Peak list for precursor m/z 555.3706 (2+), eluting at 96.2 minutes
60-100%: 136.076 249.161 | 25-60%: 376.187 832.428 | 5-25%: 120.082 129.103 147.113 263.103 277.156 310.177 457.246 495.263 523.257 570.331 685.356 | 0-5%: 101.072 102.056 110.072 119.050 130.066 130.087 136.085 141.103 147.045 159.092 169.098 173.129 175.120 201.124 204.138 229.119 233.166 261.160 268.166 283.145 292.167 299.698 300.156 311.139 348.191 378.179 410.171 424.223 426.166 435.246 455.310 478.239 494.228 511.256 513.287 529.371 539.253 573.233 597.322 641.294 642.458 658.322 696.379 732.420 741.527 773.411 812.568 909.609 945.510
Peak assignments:
129.103	y(1)-H2O
147.113	y(1)
130.087	y(1)-NH3
455.310	y(9) 2+
741.527	y(7)
201.124	b(2)
642.458	y(6)
812.568	y(8)
173.129	a(2)
529.371	y(5)
909.609	y(9)
Top candidate: LSPAVIVGLLK (0.90)
PTMs: none
Molecular formula: C53H96N12O13
Precursor mass error: +4.2 ppm
Intensity explained: 9%
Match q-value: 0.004
Species: Homo sapiens
Peptide ends: one end was not made by the enzyme
Order not fixed by the main ion series: L1-S2, V7-L10

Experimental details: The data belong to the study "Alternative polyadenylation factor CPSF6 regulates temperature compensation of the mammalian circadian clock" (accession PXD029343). The sample is from Homo sapiens. Cells lysed in 4% SDS, reduced/alkylated, acetone-precipitated, LysC/trypsin digested, SDB-RPS StageTip cleanup; 120-min gradient on 50-cm C18 column, nanoLC 1200 coupled to Q Exactive HF-X, data-dependent top-15, label-free quantification. Sample details: strain: U-2 OS; material: cells. Protease used: trypsin. Acquired with HCD fragmentation.